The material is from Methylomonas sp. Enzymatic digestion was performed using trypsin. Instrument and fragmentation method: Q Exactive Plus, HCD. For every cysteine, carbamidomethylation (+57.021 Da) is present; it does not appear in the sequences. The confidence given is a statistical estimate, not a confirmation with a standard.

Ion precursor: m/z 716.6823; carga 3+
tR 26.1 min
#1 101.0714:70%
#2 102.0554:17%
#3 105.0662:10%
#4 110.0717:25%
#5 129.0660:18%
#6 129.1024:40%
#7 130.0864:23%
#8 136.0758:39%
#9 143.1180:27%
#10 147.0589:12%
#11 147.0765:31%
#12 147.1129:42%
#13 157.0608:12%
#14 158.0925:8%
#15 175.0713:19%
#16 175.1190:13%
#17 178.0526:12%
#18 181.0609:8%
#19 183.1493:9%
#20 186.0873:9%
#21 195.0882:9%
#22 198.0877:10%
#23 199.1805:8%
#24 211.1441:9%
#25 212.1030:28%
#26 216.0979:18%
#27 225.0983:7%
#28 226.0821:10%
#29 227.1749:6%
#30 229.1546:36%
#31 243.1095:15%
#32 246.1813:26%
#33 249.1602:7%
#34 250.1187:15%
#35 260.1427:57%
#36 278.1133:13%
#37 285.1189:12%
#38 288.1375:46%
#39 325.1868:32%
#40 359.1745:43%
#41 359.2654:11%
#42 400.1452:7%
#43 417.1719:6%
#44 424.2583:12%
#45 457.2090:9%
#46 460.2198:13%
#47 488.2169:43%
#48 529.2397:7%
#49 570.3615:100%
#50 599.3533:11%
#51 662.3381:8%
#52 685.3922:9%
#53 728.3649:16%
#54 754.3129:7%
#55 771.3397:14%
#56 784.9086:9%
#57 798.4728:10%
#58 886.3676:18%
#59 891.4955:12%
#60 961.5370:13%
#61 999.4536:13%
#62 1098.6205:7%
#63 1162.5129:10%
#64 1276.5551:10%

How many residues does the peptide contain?
The peptide has 18 residues.

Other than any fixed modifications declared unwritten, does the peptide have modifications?
No, none.

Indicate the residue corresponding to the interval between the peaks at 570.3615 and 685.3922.
A difference of 115.0307 is observed; it matches aspartate (D), residue mass 115.0269.

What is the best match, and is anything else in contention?
SSQNYIDQNHYIDPNLVK (99%)

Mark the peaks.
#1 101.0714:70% [Imm-Q]
#2 102.0554:17% [unknown]
#3 105.0662:10% [unknown]
#4 110.0717:25% [Imm-H]
#5 129.0660:18% [unknown]
#6 129.1024:40% [y1-18]
#7 130.0864:23% [y1-17]
#8 136.0758:39% [Imm-Y]
#9 143.1180:27% [unknown]
#10 147.0589:12% [unknown]
#11 147.0765:31% [a2]
#12 147.1129:42% [y1]
#13 157.0608:12% [b2-18]
#14 158.0925:8% [unknown]
#15 175.0713:19% [b2]
#16 175.1190:13% [unknown]
#17 178.0526:12% [unknown]
#18 181.0609:8% [unknown]
#19 183.1493:9% [unknown]
#20 186.0873:9% [unknown]
#21 195.0882:9% [unknown]
#22 198.0877:10% [unknown]
#23 199.1805:8% [unknown]
#24 211.1441:9% [unknown]
#25 212.1030:28% [unknown]
#26 216.0979:18% [unknown]
#27 225.0983:7% [unknown]
#28 226.0821:10% [unknown]
#29 227.1749:6% [unknown]
#30 229.1546:36% [y2-17]
#31 243.1095:15% [unknown]
#32 246.1813:26% [y2]
#33 249.1602:7% [unknown]
#34 250.1187:15% [unknown]
#35 260.1427:57% [unknown]
#36 278.1133:13% [unknown]
#37 285.1189:12% [b3-18]
#38 288.1375:46% [unknown]
#39 325.1868:32% [internal PNL]
#40 359.1745:43% [unknown]
#41 359.2654:11% [y3]
#42 400.1452:7% [b4-17]
#43 417.1719:6% [b4]
#44 424.2583:12% [internal PNLV]
#45 457.2090:9% [unknown]
#46 460.2198:13% [unknown]
#47 488.2169:43% [unknown]
#48 529.2397:7% [internal HYID]
#49 570.3615:100% [y5]
#50 599.3533:11% [unknown]
#51 662.3381:8% [y11-17(2+)]
#52 685.3922:9% [y6]
#53 728.3649:16% [y12(2+)]
#54 754.3129:7% [unknown]
#55 771.3397:14% [unknown]
#56 784.9086:9% [y13(2+)]
#57 798.4728:10% [y7]
#58 886.3676:18% [unknown]
#59 891.4955:12% [unknown]
#60 961.5370:13% [y8]
#61 999.4536:13% [unknown]
#62 1098.6205:7% [unknown]
#63 1162.5129:10% [unknown]
#64 1276.5551:10% [unknown]

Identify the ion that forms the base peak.
The ion y5 gives the peak at m/z 570.3615; it corresponds to the last 5 residues (PNLVK), charge 1+.

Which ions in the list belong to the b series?
b2 and b4.

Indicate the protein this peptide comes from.
Citrate synthase (gltA, A0AA91DCN5, Methylomonas koyamae), residues 208 to 225.

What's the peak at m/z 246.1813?
At m/z 246.1813 the ion is y2, which denotes the last 2 residues (VK), charge 1+.